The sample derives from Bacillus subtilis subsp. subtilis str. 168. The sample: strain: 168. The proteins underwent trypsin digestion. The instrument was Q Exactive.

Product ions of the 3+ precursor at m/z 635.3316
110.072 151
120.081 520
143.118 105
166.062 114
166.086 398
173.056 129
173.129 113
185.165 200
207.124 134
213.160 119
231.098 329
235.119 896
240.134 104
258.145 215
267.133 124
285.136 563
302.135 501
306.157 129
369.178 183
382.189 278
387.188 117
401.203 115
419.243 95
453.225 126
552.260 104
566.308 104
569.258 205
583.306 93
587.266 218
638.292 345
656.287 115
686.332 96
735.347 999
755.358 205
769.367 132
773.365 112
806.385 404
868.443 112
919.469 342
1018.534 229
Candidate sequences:
1. DGITEAVSIVLAPHFSTF: high
Modified residues: none | Chemical formula: C88H134N20O27 | Mass error: +0.1 ppm | Backbone bonds with an ion: 12 of 17 | Precursor neutral mass: 1902.973 Da | Specificity: one end was not made by the enzyme | Order not shown by the fragments: D1-G2, I3-T4, E5-A6, H14-S16
Peak annotations:
- y1, 166.086
- y2, 267.133
- y5, 638.292
- y6, 735.347
- y7, 806.385
- y8, 919.469
- y9, 1018.534
- y10++, 566.308
- b2, 173.056
- b4, 387.188
- b6, 587.266
- b7, 686.332
- b8, 773.365
- b4-H2O, 369.178
- b6-H2O, 569.258
- b8-H2O, 755.358
- b9-H2O, 868.443
- a3, 258.145
- IV-CO internal, 185.165
- PH-CO internal, 207.124
- IV internal, 213.160
- TE internal, 231.098
- PH internal, 235.119
- HF internal, 285.136
- TEA internal, 302.135
- APH internal, 306.157
- PHF internal, 382.189
- GITE internal, 401.203
- LAPH internal, 419.243
- APHF internal, 453.225
- imm H, 110.072
- imm F, 120.081